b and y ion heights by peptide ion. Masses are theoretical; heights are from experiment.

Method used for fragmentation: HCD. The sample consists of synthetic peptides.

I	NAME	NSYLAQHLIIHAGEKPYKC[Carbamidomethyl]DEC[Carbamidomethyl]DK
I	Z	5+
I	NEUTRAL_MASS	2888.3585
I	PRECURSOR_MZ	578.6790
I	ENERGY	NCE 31
# mass/charge	abundance	ion
147.113	537	y1
202.082	314	b2
262.140	65	y2
365.146	190	b3
405.499	69	y9 3+
422.170	143	y3
477.686	92	y7 2+
533.897	82	y13 3+
551.213	187	y4
579.584	469	y14 3+
607.744	320	y9 2+
617.278	194	y15 3+
654.973	146	y16 3+
666.240	120	y5
671.792	210	y10 2+
692.668	360	y17 3+
738.354	999	y18 3+
764.824	401	y12 2+
781.040	85	y19 3+
800.343	675	y13 2+
804.719	549	y20 3+
826.271	316	y6
842.414	216	y21 3+
868.872	331	y14 2+
925.414	241	y15 2+
954.366	126	y7
981.956	279	y16 2+
1038.498	200	y17 2+
1214.482	228	y9

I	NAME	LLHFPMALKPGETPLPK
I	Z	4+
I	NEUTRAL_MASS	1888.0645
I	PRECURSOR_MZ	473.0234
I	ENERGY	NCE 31
# mass/charge	abundance	ion
147.113	111	y1
227.175	30	b2
227.655	289	y4 2+
244.166	944	y2
256.155	36	b4 2+
304.681	284	b5 2+
357.250	101	y3
364.234	495	b3
370.202	22	b6 2+
419.737	303	y8 2+
454.302	364	y4
460.264	126	y13 3+
483.785	256	y9 2+
511.303	470	b4
540.327	64	y10 2+
549.309	63	b15 3+
554.973	114	y15 3+
575.845	462	y11 2+
592.667	132	y16 3+
603.347	33	b11 2+
608.355	185	b5
641.365	207	y12 2+
667.868	178	b12 2+
689.892	235	y13 2+
718.392	123	b13 2+
739.396	108	b6
741.414	84	y7
763.426	114	y14 2+
810.433	123	b7
838.467	999	y8
923.517	85	b8
966.562	51	y9
1051.612	25	b9

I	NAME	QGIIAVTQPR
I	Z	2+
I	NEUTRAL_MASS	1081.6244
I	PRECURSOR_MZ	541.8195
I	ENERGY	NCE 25
# mass/charge	abundance	ion
175.119	36	y1
186.087	177	b2
272.172	216	y2
299.171	753	b3
336.195	11	y6 2+
392.737	76	y7 2+
400.230	105	y3
412.255	143	b4
449.279	26	y8 2+
483.293	58	b5
501.278	503	y4
582.361	31	b6
600.346	620	y5
671.383	999	y6
683.409	14	b7
784.468	826	y7
811.467	17	b8
897.552	106	y8
954.573	70	y9

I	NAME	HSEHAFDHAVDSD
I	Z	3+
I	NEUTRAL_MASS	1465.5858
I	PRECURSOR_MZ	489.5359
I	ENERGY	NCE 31
# mass/charge	abundance	ion
134.045	344	y1
221.077	322	y2
225.098	176	b2
246.104	262	b4 2+
281.622	96	b5 2+
336.104	23	y3
354.141	96	b3
355.156	9	b6 2+
412.670	121	b7 2+
435.172	12	y4
453.185	21	y8 2+
481.199	999	b8 2+
491.200	119	b4
516.718	742	b9 2+
562.237	64	b5
566.252	119	b10 2+
623.765	319	b11 2+
709.305	50	b6
824.332	246	b7
905.364	24	y8
961.391	17	b8
976.401	17	y9

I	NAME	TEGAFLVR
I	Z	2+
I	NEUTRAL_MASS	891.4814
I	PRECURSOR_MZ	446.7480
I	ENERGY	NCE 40
# mass/charge	abundance	ion
175.119	497	y1
231.098	238	b2
267.674	13	y4 2+
274.187	161	y2
288.119	132	b3
387.271	207	y3
534.340	236	y4
605.377	115	y5
662.398	999	y6
791.441	115	y7

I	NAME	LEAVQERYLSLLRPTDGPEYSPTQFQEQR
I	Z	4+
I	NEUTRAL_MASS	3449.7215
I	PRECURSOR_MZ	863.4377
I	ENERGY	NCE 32
# mass/charge	abundance	ion
175.119	133	y1
243.134	218	b2
303.178	237	y2
314.171	96	b3
354.177	22	y5 2+
413.239	20	b4
418.206	13	y6 2+
432.220	165	y3
468.730	22	y7 2+
495.256	18	b8 2+
517.257	564	y8 2+
560.279	284	y4
560.773	108	y9 2+
707.347	489	y5
786.449	117	b13 2+
826.442	32	b7
835.406	319	y6
841.376	17	y14 2+
885.499	29	b15 2+
936.453	281	y7
943.013	535	b16 2+
964.491	68	b25 3+
971.523	337	b17 2+
989.505	53	b8
1033.506	858	y8
1070.206	36	y27 3+
1084.571	999	b19 2+
1120.538	154	y9
1166.103	178	b20 2+
1175.077	27	y20 2+
1209.619	340	b21 2+
1283.601	45	y10

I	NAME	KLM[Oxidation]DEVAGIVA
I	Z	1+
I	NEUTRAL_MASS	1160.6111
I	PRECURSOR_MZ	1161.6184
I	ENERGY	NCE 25
# mass/charge	abundance	ion
389.222	27	b3
504.249	61	b4
633.291	48	b5
732.360	261	b6
803.397	290	b7
860.418	127	b8
973.502	999	b9
1072.571	750	b10

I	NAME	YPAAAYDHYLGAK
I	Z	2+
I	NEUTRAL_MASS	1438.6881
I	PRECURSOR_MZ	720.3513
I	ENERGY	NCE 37
# mass/charge	abundance	ion
147.113	402	y1
218.150	119	y2
261.123	999	b2
275.171	398	y3
332.160	297	b3
388.255	341	y4
403.198	136	b4
445.196	129	b8 2+
474.235	86	b5
483.738	81	y8 2+
519.256	77	y9 2+
551.319	415	y5
554.775	141	y10 2+
590.293	113	y11 2+
638.820	194	y12 2+
688.378	871	y6
752.325	70	b7
803.405	275	y7
889.384	205	b8
966.468	255	y8
1037.505	352	y9
1108.542	356	y10
1179.579	442	y11
1276.632	71	y12

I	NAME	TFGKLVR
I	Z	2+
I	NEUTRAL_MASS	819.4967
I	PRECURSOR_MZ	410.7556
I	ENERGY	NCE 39
# mass/charge	abundance	ion
175.119	379	y1
249.123	51	b2
258.187	25	y4 2+
274.187	95	y2
286.698	72	y5 2+
360.232	106	y6 2+
387.271	300	y3
515.366	109	y4
572.388	999	y5
719.456	107	y6